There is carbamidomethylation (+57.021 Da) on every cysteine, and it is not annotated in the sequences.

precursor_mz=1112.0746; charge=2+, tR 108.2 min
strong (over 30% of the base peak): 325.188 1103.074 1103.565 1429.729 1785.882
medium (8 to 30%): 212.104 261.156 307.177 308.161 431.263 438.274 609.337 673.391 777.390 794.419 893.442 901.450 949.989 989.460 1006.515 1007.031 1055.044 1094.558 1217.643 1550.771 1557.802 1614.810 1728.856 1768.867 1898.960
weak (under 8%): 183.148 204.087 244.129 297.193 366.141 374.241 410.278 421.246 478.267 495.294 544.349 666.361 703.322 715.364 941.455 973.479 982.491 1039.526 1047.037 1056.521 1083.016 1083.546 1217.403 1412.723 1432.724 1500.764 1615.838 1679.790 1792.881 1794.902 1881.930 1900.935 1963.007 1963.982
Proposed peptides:
  NPIIGNGGAPDTTARDELGLNK [99%]
PTMs: none
Formula: C93H155N29O34
Theoretical neutral mass: 2222.1291 Da
Error: +2.5 ppm
Bond coverage: 15 of 21
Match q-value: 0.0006
Protein's organism: Mus musculus
Cleavage: one end was not made by the enzyme
Order not fixed by the main ion series: P10-D11, T12-D16, N21-K22
Identified fragments: prec-NH3++ 1103.57, b3 325.19, y18 1785.88, y13 1429.73, prec-H2O++ 1103.07, y19 1898.96, y19++ 949.99, y21++ 1055.04, y16 1614.81, y11 1217.64, b4 438.27, b11 1006.52, b2 212.10, b9 794.42, y2 261.16, y18++ 893.44, b3-NH3 308.16, b11-NH3 989.46, y4 431.26, b16 1550.77, y17 1728.86, y18-NH3 1768.87, b6 609.34, y6 673.39, b3-H2O 307.18, b9-NH3 777.39, y15 1557.80, y5 544.35, y19-NH3 1881.93, b4-NH3 421.25, b18 1792.88, b5 495.29, b20 1963.01, b5-NH3 478.27, a4 410.28, y13-NH3 1412.72, y14 1500.76, b17 1679.79, b7 666.36, a3 297.19, b20-NH3++ 973.48, y3 374.24, y13++ 715.36, y2-NH3 244.13

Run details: The sample originates from Mus musculus. Recorded for this sample: material: primary hepatocytes; genotype: liver-specific Cluh knockout. The proteins had been digested by trypsin. Recorded with HCD fragmentation (instrument: Q Exactive).